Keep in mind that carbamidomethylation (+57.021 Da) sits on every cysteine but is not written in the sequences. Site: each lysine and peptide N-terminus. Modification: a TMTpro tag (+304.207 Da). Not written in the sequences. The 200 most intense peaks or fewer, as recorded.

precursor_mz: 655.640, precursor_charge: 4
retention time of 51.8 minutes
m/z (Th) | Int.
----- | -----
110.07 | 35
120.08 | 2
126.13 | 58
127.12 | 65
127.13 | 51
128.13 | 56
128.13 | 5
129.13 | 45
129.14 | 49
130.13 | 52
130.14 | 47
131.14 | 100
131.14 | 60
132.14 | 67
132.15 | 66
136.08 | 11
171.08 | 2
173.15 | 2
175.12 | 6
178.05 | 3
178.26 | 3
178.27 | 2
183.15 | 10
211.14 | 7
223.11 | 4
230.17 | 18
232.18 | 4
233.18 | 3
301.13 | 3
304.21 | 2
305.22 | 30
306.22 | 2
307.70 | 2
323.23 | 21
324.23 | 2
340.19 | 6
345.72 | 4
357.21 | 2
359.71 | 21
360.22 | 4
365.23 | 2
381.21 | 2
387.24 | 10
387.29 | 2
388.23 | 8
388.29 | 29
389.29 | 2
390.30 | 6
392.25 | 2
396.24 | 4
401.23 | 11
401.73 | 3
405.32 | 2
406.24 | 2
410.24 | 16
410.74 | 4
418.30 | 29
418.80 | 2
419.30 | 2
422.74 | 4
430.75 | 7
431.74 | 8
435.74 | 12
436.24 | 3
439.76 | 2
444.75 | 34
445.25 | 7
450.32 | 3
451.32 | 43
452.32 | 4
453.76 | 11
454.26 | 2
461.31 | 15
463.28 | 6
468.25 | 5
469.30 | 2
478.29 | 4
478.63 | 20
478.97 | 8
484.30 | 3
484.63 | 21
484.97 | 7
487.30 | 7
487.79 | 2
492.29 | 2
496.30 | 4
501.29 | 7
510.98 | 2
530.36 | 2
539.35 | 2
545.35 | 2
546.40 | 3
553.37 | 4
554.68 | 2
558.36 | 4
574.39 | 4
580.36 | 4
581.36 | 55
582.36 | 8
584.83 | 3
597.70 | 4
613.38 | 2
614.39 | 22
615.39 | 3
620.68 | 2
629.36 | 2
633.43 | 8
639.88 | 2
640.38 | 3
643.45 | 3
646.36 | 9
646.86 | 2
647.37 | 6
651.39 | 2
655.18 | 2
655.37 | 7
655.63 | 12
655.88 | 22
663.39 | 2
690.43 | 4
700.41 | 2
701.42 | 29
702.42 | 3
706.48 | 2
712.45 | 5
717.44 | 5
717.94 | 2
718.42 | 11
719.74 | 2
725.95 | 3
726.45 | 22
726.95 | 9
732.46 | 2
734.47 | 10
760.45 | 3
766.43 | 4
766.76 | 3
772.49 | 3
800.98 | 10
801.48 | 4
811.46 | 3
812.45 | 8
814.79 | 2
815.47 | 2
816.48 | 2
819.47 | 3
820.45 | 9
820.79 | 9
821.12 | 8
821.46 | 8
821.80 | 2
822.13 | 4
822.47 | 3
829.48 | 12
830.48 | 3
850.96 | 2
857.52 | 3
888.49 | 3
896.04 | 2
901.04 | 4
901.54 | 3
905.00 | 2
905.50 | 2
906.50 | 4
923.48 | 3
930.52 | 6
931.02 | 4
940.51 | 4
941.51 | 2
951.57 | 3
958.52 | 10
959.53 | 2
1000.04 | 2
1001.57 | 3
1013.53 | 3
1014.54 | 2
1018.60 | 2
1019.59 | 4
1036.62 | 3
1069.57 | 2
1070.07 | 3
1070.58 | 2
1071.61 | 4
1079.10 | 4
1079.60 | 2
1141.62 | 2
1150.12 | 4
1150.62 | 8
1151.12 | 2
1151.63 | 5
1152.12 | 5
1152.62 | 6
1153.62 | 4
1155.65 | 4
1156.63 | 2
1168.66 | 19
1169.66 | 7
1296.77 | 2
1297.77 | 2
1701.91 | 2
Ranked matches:
1. IYHTSIKPLEQSYK, probability 0.99
Mods: only the fixed ones; Monoisotopic mass: 2618.5254 Da; Explained intensity: 73%; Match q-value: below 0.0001; Protein: Sarcalumenin (Srl, Q7TQ48); Position in protein: 62-75; Taxon: Mus musculus; Stretches of unproven order: none
Peaks accounted for:
* 110.07 = H immonium
* 126.13 = reporter ion
* 127.12 = reporter ion
* 127.13 = reporter ion
* 128.13 = reporter ion
* 128.13 = reporter ion
* 129.13 = reporter ion
* 129.14 = reporter ion
* 130.13 = reporter ion
* 130.14 = reporter ion
* 131.14 = reporter ion
* 131.14 = reporter ion
* 132.14 = reporter ion
* 132.15 = reporter ion
* 136.08 = Y immonium
* 183.15 = PL-CO internal
* 211.14 = PL internal
* 301.13 = YH internal
* 305.22 = cleaved tag
* 306.22 = cleaved tag isotope
* 307.70 = y2++
* 340.19 = PLE internal
* 359.71 = b3++
* 360.22 = b3++ isotope
* 390.30 = a1
* 401.23 = b4-H2O++
* 401.73 = b4-H2O++ isotope
* 406.24 = y4-H2O++
* 410.24 = b4++
* 410.74 = b4++ isotope
* 418.30 = b1
* 419.30 = b1 isotope
* 444.75 = b5-H2O++
* 445.25 = b5-H2O++ isotope
* 451.32 = y1
* 452.32 = y1 isotope
* 453.76 = b5++
* 454.26 = b5++ isotope
* 468.25 = PLEQ internal
* 484.63 = b7+++
* 484.97 = b7+++ isotope
* 501.29 = b6-H2O++
* 530.36 = KP internal
* 546.40 = IK internal
* 553.37 = a2
* 554.68 = b9+++
* 581.36 = b2
* 582.36 = b2 isotope
* 584.83 = y7++
* 597.70 = b10+++
* 614.39 = y2
* 615.39 = y2 isotope
* 633.43 = SIK internal
* 640.38 = b11+++
* 643.45 = IKP internal
* 651.39 = precursor-NH3++++
* 690.43 = a3
* 700.41 = b3-H2O
* 701.42 = y3
* 702.42 = y3 isotope
* 717.44 = b7-H2O++
* 717.94 = b7-H2O++ isotope
* 718.42 = b3
* 726.45 = b7++
* 726.95 = b7++ isotope
* 734.47 = TSIK internal
* 772.49 = KPLE internal
* 800.98 = y8++
* 801.48 = y8++ isotope
* 811.46 = y4-H2O
* 812.45 = y4-NH3
* 819.47 = b4
* 829.48 = y4
* 830.48 = y4 isotope
* 857.52 = y9++
* 888.49 = b5-H2O
* 896.04 = b10++
* 901.04 = y10++
* 901.54 = y10++ isotope
* 906.50 = b5
* 940.51 = y5-H2O
* 941.51 = y5-H2O isotope
* 951.57 = y11++
* 958.52 = y5
* 959.53 = y5 isotope
* 1001.57 = b6-H2O
* 1019.59 = b6
* 1071.61 = y6
* 1168.66 = y7
* 1169.66 = y7 isotope

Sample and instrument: In terms of species, the sample is from Mus musculus. The sample: material: heart. The digestion used trypsin. Tandem mass spectra were obtained on Orbitrap Fusion Lumos by means of HCD fragmentation.